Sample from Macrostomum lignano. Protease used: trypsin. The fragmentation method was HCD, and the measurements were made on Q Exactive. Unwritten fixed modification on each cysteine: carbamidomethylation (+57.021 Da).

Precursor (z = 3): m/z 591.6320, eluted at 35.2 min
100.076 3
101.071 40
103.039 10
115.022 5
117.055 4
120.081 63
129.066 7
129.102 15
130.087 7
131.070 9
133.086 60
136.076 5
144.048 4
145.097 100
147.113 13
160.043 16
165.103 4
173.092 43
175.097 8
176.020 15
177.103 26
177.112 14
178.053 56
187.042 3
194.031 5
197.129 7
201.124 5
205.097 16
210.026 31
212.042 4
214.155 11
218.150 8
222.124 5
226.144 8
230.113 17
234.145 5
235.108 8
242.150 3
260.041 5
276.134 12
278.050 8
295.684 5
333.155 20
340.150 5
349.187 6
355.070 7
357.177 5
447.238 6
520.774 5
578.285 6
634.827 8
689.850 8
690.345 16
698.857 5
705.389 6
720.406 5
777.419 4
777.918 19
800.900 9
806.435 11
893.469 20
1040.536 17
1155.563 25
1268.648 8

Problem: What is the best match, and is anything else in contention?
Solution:
1. TAGFQIDFSTDSRLSK (99%)

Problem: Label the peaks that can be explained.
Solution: {"a2": 145.097, "imm F": 120.081, "b2": 173.092, "imm Q": 101.071, "internal GF-CO": 177.103, "y10": 1155.563, "y8": 893.469, "internal GFQ": 333.155, "b3": 230.113, "y9": 1040.536, "y12-NH3(2+)": 690.345, "internal GF": 205.097, "y1-H2O": 129.102, "y1": 147.113, "internal FQ": 276.134, "y7": 806.435, "internal QI-CO": 214.155, "y14(2+)": 800.900, "y11": 1268.648, "y11(2+)": 634.827, "internal FS": 235.108, "y12-H2O(2+)": 689.850, "y1-NH3": 130.087, "internal AG": 129.066, "y10(2+)": 578.285, "y6": 705.389, "y8(2+)": 447.238, "internal QID": 357.177, "y9(2+)": 520.774, "internal LS": 201.124, "y2": 234.145, "y12(2+)": 698.857, "y5(2+)": 295.684, "internal QI": 242.150}

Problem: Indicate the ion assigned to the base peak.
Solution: m/z 145.097 is labelled a2, which refers to the first 2 residues (TA), charge 1+, minus CO.

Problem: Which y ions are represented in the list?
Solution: y1, y2, y5, y6, y7, y8, y9, y10, y11, y12 and y14.

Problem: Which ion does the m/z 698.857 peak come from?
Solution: The signal at m/z 698.857 corresponds to y12(2+), namely the last 12 residues (QIDFSTDSRLSK), charge 2+.